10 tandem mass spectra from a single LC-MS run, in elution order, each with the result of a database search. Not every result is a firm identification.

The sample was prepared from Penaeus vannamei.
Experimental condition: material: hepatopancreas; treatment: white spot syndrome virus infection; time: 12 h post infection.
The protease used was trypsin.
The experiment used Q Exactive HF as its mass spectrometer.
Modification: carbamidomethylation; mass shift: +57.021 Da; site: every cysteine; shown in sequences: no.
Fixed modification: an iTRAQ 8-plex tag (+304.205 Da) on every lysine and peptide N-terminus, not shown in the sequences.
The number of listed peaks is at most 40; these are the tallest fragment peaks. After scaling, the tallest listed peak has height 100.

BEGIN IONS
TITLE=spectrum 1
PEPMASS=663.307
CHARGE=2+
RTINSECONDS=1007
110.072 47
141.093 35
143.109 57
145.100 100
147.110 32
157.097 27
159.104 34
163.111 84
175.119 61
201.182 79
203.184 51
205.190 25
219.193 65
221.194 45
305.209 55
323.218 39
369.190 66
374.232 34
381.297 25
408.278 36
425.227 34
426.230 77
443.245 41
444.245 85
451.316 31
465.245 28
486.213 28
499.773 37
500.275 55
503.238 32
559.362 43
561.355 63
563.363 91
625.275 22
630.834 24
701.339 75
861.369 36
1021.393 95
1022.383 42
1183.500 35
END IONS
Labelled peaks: 175.119 -> y1 +R, 503.238 -> y4 +PCA, 701.339 -> y6 +PT, 861.369 -> y7 +C, 465.245 -> b1 +C, 625.275 -> b2 +C, 486.213 -> y4-NH3
Sequence: CCPTPCAR, likely, 70%; something unlisted, long shot, 30%
Measured neutral mass: 1324.599 Da

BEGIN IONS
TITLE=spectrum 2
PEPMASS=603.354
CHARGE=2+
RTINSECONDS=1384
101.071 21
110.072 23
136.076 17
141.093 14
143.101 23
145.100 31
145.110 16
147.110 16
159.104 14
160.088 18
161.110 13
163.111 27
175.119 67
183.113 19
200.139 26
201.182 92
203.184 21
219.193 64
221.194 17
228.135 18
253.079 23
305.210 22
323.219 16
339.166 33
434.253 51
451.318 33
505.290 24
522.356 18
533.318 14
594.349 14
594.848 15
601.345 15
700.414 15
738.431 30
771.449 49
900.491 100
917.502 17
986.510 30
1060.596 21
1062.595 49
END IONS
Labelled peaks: 175.119 -> y1 +R, 601.345 -> y5, 700.414 -> y6 +V, 771.449 -> y7 +A, 434.253 -> b1 +E, 505.290 -> b2 +A, 917.502 -> b6, 594.349 -> precursor-NH3^2, 101.071 -> imm Q, 594.848 -> precursor-NH3^2 iso1
Sequence: EAVQANIR picked at isotope +1, near certain, 99%
Intensity explained: 25%; Measured neutral mass: 1204.693 Da (M+1 peak)

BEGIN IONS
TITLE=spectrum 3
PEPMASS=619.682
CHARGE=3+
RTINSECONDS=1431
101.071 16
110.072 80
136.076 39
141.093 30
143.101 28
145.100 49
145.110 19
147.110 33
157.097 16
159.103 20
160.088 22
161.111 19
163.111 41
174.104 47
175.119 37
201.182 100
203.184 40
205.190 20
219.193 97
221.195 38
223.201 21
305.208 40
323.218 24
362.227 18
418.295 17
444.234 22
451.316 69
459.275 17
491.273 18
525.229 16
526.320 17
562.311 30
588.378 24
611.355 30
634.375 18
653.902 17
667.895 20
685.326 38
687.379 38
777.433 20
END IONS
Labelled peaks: 451.316 -> y1 +K, 588.378 -> y2 +H, 491.273 -> y5^2 +QQH, 634.375 -> b3 +SEL, 101.071 -> imm Q, 110.072 -> imm H
Sequence: SELIEQQHHK, long shot, 30%; something unlisted, likely, 70%
Measured neutral mass: 1856.024 Da

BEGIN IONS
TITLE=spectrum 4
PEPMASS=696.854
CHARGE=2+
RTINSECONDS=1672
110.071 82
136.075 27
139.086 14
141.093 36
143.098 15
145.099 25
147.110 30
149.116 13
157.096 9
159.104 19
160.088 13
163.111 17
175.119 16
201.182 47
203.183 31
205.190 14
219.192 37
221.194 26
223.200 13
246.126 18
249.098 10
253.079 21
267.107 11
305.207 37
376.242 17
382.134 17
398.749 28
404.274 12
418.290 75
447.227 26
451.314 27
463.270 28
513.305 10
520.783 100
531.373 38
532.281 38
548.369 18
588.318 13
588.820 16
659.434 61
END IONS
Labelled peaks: 418.290 -> b1 +I, 531.373 -> b2 +I, 659.434 -> b3 +Q, 398.749 -> b4^2 +H, 463.270 -> b5^2 +E, 520.783 -> b6^2 +D, 382.134 -> internal HED, 110.071 -> imm H, 136.075 -> imm Y
Sequence: IIQHEDYNG, very likely, 95%
Intensity explained: 41%; Measured neutral mass: 1391.693 Da

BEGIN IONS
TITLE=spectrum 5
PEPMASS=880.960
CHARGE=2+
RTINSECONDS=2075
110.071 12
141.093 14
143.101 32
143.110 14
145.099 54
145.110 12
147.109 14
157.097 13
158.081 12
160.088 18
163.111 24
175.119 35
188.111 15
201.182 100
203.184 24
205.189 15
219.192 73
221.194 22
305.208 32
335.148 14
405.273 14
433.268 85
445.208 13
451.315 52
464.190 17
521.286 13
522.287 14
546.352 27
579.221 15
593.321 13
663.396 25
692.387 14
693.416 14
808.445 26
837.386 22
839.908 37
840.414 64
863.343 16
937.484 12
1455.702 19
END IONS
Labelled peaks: 451.315 -> y1 +K, 663.396 -> y3 +PD, 433.268 -> b1 +Q, 546.352 -> b2 +L, 693.416 -> b3 +F, 808.445 -> b4 +D, 937.484 -> b5 +E, 405.273 -> a1, 305.208 -> intact tag
Sequence: QLFDECPDK picked at isotope +1, near certain, 99%
Intensity explained: 27%; Measured neutral mass: 1759.905 Da (M+1 peak)

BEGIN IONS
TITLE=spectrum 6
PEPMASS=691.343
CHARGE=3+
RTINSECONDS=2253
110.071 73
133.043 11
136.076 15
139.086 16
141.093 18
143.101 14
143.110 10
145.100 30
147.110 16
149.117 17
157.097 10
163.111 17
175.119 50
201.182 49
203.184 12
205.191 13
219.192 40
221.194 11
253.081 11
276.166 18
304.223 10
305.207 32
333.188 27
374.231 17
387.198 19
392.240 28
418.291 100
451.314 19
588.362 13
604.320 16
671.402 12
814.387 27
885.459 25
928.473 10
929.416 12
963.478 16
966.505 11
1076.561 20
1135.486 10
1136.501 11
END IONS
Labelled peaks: none
Sequence: not identified
Measured neutral mass: 2071.007 Da

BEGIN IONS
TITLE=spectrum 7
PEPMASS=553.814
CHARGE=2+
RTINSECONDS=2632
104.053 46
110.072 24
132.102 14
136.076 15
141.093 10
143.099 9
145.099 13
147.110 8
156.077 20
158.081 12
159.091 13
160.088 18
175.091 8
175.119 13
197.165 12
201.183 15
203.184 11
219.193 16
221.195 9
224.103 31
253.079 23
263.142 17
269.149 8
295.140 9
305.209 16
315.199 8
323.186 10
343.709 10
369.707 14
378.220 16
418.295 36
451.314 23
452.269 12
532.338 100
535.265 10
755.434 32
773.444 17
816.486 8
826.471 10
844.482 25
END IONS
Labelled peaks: 132.102 -> y1 +L, 263.142 -> y2 +M, 418.295 -> b1 +L, 532.338 -> b2 +N, 773.444 -> b5 +PGS, 844.482 -> b6 +A, 755.434 -> b5-H2O, 826.471 -> b6-H2O, 816.486 -> a6, 104.053 -> imm M
Sequence: LNPGSAML, near certain, 99%
Intensity explained: 42%; Measured neutral mass: 1105.613 Da

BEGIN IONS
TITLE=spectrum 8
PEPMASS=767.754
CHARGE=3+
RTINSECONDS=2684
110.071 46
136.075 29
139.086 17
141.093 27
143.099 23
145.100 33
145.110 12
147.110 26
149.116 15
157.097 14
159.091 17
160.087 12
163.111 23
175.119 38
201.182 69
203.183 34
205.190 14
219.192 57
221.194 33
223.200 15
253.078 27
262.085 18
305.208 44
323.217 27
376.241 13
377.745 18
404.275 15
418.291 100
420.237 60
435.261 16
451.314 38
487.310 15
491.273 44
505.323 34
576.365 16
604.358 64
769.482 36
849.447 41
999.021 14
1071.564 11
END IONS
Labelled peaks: 175.119 -> y1 +R, 377.745 -> y3^2 +FK, 435.261 -> y4^2 +D, 849.447 -> y12^2, 420.237 -> b1 +D, 491.273 -> b2 +A, 604.358 -> b3 +L, 576.365 -> a3
Sequence: DALPAGNFNLDDFKR, likely, 80%; something unlisted, long shot, 20%
Measured neutral mass: 2300.240 Da

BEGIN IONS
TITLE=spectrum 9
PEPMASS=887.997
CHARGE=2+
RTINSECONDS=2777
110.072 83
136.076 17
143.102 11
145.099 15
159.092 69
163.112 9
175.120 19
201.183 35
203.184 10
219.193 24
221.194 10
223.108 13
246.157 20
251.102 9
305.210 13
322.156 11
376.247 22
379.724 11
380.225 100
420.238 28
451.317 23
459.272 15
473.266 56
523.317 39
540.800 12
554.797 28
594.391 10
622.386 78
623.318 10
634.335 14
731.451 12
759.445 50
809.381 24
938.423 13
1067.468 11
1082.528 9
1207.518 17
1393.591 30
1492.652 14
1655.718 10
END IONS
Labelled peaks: 451.317 -> y1 +K, 420.238 -> b1 +D, 634.335 -> b3 +VD, 1082.528 -> b7
Sequence: DVDSFVDQLK picked at isotope +1, toss-up, 55%; something unlisted, toss-up, 45%
Measured neutral mass: 1773.979 Da (M+1 peak)

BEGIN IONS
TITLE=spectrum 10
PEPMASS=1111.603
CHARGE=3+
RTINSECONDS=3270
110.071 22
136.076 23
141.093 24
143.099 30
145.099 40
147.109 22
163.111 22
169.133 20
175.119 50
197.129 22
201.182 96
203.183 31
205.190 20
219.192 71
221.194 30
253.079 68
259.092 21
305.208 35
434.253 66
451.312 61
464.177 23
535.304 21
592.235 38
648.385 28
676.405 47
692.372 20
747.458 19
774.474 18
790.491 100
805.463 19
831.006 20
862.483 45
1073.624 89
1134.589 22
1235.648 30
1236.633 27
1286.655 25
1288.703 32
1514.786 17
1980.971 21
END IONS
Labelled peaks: 175.119 -> y1 +R, 692.372 -> y6, 805.463 -> y7 +L, 1134.589 -> y10 +AEE, 1235.648 -> y11 +T, 1980.971 -> y18, 434.253 -> b1 +E, 535.304 -> b2 +T, 648.385 -> b3 +L, 747.458 -> b4 +V, 862.483 -> b5 +D, 676.405 -> b7^2 +GK, 774.474 -> b9^2 +PV, 831.006 -> b10^2 +L, 1514.786 -> b23^2
Sequence: ETLVDGKPVLMSSMTAEELGFLAER picked at isotope +1, near certain, 99%
Intensity explained: 31%; Measured neutral mass: 3331.787 Da (M+1 peak)